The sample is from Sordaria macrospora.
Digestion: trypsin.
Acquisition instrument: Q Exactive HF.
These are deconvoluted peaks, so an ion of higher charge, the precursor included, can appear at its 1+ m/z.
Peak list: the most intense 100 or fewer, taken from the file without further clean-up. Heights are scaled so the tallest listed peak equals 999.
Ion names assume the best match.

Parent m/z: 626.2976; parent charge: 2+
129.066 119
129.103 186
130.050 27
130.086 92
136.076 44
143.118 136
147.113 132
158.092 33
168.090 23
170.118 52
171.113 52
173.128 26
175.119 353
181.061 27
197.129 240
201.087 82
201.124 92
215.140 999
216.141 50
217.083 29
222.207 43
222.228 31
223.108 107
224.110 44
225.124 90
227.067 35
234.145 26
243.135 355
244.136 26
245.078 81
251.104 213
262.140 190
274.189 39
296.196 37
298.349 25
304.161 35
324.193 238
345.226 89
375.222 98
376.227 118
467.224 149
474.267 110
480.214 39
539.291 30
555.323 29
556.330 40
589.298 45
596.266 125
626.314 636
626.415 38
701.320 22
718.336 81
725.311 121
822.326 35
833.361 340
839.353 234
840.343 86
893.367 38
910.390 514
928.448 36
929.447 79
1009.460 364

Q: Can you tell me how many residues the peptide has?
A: Residues: 10.

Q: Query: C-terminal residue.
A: Arginine (R).

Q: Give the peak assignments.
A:
m/z 136.076: imm(Y)
m/z 143.118: int VA-CO
m/z 158.092: y1-NH3
m/z 171.113: int VA
m/z 175.119: y1
m/z 215.140: a2
m/z 216.141: a2 isotope
m/z 225.124: b2-H2O
m/z 243.135: b2
m/z 244.136: b2 isotope
m/z 304.161: y2
m/z 324.193: b3-H2O
m/z 467.224: y3
m/z 596.266: y4
m/z 725.311: y5
m/z 822.326: y6-NH3
m/z 839.353: y6
m/z 893.367: y7-NH3
m/z 910.390: y7
m/z 1009.460: y8

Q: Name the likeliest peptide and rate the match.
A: EIVANEEYER (0.99)

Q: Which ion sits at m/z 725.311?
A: The peak at m/z 725.311 comes from y5, that is, the last 5 residues (EEYER), charge 1+.

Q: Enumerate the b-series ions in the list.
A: b2.